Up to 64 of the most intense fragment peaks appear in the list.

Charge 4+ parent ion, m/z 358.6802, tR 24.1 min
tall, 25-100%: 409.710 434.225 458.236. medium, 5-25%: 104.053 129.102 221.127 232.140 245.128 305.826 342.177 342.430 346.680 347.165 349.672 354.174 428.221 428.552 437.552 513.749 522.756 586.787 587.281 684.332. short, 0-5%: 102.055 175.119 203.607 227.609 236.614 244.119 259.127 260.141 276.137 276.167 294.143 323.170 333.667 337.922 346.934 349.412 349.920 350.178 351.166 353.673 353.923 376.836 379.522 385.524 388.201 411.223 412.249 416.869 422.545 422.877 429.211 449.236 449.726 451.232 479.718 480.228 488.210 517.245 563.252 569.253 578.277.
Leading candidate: MKQEPVRTDDGR
Confidence in the match: very strong
Modifications: none; Formula: C57H98N20O21S; Share of listed intensity explained: 60%; Protein match: Rho-related GTP-binding protein RhoB (RHOB, P62745); Position in protein: 134-145; Taxon: Homo sapiens; Measured neutral mass: 1430.692 Da; Residues whose order the peaks leave open: V6-D9
Assigned peaks: 458.236: y8(2+); 409.710: y7(2+); 434.225: y11(3+); 232.140: y2; 305.826: y8(3+); 104.053: immonium M; 586.787: y10(2+); 522.756: y9(2+); 347.165: y3; 354.174: p-H2O(4+); 513.749: y9-H2O(2+); 684.332: internal PVRTDD; 449.726: y8-NH3(2+); 102.055: immonium E; 388.201: b3; 449.236: y8-H2O(2+); 259.127: b4(2+); 578.277: y10-NH3(2+); 517.245: b4; 175.119: y1; 488.210: internal RTDD; 260.141: b2; 351.166: y6-H2O(2+)

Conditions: Taxonomy: Homo sapiens. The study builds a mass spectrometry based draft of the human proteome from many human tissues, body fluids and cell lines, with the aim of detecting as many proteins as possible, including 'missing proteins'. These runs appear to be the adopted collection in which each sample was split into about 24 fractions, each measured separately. Digested with trypsin. The data were collected using HCD fragmentation.